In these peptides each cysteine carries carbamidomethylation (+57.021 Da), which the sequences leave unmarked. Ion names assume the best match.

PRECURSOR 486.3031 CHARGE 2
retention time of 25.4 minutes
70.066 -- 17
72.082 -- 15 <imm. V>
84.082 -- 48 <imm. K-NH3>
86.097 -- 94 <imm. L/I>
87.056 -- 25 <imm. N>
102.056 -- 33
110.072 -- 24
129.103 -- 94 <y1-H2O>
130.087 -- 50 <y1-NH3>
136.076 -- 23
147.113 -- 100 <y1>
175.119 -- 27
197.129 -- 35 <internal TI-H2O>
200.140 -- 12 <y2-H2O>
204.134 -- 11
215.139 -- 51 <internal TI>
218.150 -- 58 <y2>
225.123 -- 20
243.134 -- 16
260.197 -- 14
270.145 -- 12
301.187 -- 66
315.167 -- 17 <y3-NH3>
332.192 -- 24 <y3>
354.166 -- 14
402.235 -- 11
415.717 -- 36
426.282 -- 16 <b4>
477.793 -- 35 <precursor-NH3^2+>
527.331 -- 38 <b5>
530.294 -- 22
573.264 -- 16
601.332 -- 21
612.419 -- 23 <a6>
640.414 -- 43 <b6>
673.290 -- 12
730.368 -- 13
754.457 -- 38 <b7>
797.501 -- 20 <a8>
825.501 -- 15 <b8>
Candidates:
* RVAVTINAK, probability 0.99
PTMs: none
Molecular formula: C42H78N14O12
Theoretical neutral mass: 970.5924 Da
Precursor mass error: -0.7 ppm
Intensity explained: 67%
Cleavages seen: 5 of 8
Protein: Glyceraldehyde-3-phosphate dehydrogenase (Esi_0090_0074, D8LTZ6)
Residues: 77-85
Neutral mass: 970.592 Da
Order not shown by the fragments: R1-V4
Probable second peptide in the scan: ELEAGATPGK [z=2] - y2 204.13, b2 243.13, y3 301.19, y4 402.24, y6 530.29, y7 601.33, y8 730.37

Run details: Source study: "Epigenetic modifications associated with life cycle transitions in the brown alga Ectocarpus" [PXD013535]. The sample derives from Ectocarpus siliculosus. Protease used: trypsin. Acquired on Q Exactive HF-X with HCD.